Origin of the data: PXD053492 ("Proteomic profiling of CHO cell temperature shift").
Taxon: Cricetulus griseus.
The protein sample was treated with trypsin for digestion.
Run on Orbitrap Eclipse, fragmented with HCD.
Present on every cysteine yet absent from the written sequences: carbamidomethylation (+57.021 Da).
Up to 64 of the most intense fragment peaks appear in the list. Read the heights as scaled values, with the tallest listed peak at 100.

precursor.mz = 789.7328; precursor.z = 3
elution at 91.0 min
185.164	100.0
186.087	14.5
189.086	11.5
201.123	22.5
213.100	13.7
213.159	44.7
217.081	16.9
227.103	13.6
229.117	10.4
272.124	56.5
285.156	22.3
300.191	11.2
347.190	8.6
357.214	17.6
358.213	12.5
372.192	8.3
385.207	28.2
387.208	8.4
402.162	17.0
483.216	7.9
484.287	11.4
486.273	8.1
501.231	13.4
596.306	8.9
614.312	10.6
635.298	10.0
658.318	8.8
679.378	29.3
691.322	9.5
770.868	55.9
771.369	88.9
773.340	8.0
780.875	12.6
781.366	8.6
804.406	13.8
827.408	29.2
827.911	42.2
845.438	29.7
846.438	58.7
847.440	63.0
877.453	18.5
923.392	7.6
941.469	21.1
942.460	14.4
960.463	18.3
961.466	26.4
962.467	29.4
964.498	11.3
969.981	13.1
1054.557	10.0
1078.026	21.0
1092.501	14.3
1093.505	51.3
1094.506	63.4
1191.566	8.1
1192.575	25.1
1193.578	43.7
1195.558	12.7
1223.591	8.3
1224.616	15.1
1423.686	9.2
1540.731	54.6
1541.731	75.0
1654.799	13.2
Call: LVSEGQVLPEMEIHLQTDAEK via the M+1 peak 80%
Observed mass: 2366.177 Da (M+1 peak)
Fragment assignments:
185.164  a2
213.159  b2
285.156  internal GQV
300.191  b3
347.190  y3
402.162  internal SEGQ
596.306  b6-H2O
614.312  b6
691.322  y6
770.868  y13++
771.369  y13++ iso1
804.406  y7
827.408  y14++
827.911  y14++ iso1
941.469  y8
1054.557  y9
1540.731  y13
1541.731  y13 iso1